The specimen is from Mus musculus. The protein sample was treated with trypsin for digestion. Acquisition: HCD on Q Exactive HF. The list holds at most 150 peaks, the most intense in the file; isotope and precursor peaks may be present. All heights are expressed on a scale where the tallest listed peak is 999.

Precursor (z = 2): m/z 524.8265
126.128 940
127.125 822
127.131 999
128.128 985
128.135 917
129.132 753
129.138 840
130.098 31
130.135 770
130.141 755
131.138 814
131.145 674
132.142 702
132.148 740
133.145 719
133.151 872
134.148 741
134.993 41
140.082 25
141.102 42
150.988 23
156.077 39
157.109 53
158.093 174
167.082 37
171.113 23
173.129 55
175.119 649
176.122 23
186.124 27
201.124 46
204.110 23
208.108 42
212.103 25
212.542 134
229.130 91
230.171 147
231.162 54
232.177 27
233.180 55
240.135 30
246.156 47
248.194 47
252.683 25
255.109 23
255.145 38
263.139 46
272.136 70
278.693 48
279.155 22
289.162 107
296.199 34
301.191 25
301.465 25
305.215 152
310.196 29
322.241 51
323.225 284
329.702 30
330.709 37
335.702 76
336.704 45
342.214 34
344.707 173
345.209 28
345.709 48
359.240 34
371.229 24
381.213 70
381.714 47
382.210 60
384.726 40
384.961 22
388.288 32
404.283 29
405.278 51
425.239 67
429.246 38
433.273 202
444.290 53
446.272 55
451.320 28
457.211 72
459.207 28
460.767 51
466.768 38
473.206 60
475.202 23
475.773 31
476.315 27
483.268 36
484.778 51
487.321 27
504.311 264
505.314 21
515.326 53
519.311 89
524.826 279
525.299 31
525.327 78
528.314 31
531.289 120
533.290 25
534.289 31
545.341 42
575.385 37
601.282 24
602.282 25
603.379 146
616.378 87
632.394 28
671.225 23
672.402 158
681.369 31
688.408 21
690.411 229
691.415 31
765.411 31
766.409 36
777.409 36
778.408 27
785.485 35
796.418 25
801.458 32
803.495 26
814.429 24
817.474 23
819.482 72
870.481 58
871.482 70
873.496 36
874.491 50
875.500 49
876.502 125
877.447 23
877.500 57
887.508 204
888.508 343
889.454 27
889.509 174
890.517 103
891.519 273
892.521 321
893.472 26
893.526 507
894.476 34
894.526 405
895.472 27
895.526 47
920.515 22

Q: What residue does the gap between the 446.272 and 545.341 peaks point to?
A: They sit 99.069 apart, and that matches valine (V) (residue mass 99.068).

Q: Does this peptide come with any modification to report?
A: Yes, record a TMTpro tag on the N-terminus.

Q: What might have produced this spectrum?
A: (+304.21)-QAVSLAR, 0.98

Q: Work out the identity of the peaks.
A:
reporter ion 127.131
reporter ion 128.128
reporter ion 126.128
reporter ion 128.135
reporter ion 133.151
reporter ion 129.138
reporter ion 127.125
reporter ion 131.138
reporter ion 130.135
reporter ion 130.141
reporter ion 129.132
reporter ion 134.148
reporter ion 132.148
reporter ion 133.145
reporter ion 132.142
reporter ion 131.145
y1 175.119
prec++ 524.826
b2 504.311
b4 690.411
b1 433.273
y1-NH3 158.093
b4-H2O 672.402
cleaved tag 305.215
b3 603.379
y2-NH3 229.130
y6 616.378
prec++ M+1 525.327
y4 446.272
y1-H2O 157.109
a1 405.278
y2 246.156
y5 545.341
y4-NH3 429.246
a3 575.385
b5-H2O 785.485
y3-NH3 342.214
y3 359.240
y5-NH3 528.314
b4 M+1 691.415
a2 476.315
b5 803.495
int(AVSL) 371.229
y1 M+1 176.122
b2 M+1 505.314